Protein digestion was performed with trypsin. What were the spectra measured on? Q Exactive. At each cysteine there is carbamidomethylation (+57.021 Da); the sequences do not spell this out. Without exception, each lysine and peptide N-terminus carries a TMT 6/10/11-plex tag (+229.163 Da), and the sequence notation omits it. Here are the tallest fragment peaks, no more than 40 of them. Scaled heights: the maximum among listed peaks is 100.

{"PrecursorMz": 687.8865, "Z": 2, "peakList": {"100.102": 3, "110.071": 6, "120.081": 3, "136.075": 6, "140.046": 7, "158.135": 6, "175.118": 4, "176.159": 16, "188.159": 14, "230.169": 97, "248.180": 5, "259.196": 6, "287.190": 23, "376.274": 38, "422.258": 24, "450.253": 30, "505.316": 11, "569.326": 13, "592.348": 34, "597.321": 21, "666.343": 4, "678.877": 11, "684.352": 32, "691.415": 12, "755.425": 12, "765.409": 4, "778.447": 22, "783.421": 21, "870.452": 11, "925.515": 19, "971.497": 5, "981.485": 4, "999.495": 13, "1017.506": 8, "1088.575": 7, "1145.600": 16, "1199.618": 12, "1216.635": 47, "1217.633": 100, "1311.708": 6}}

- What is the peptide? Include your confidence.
  GYFSVSEK (confidence 99%)

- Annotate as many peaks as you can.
  immonium F: 120.081
immonium Y: 136.075
cleaved tag: 230.169
a(1): 259.196
b(1): 287.190
y(1): 376.274
a(2): 422.258
b(2): 450.253
y(2): 505.316
a(3): 569.326
y(3): 592.348
b(3): 597.321
b(4)-H2O: 666.343
precursor-H2O^2: 678.877
b(4): 684.352
y(4): 691.415
a(5): 755.425
b(5)-H2O: 765.409
y(5): 778.447
b(5): 783.421
b(6): 870.452
y(6): 925.515
a(7): 971.497
b(7)-H2O: 981.485
b(7): 999.495
y(7): 1088.575

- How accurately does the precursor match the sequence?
  The expected m/z is 687.8871, making the error -0.9 ppm.

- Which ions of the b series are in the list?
  b1, b2, b3, b4, b5, b6 and b7.